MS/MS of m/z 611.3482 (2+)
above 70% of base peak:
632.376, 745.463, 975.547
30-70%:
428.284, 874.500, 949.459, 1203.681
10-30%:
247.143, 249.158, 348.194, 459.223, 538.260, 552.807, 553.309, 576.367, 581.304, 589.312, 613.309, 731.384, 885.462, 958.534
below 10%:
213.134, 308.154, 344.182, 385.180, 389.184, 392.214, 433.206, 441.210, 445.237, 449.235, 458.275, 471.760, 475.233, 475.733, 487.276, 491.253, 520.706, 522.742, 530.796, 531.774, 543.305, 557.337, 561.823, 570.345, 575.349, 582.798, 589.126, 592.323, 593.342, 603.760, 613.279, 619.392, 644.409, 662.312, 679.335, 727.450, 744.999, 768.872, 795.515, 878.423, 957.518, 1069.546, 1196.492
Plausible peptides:
- VFTELGFPIAK - toss-up
- VFTEIGFPIAK - toss-up
The I/L forms fit the peaks equally well.
Observed mass: 1220.682 Da
Annotation (top candidate): 428.284 -> y4, 575.349 -> y5, 632.376 -> y6, 745.463 -> y7, 874.500 -> y8, 975.547 -> y9, 247.143 -> b2, 348.194 -> b3, 958.534 -> y9-NH3, 552.807 -> y10-H2O 2+, 553.309 -> y10-NH3 2+, 459.223 -> b4-H2O, 344.182 -> int(TEL)

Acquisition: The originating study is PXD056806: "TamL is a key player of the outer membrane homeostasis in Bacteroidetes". The sample under study is from Flavobacterium johnsoniae. Recorded for this sample: medium: CYE medium. The sample was digested using trypsin. The peptides were measured on timsTOF Pro.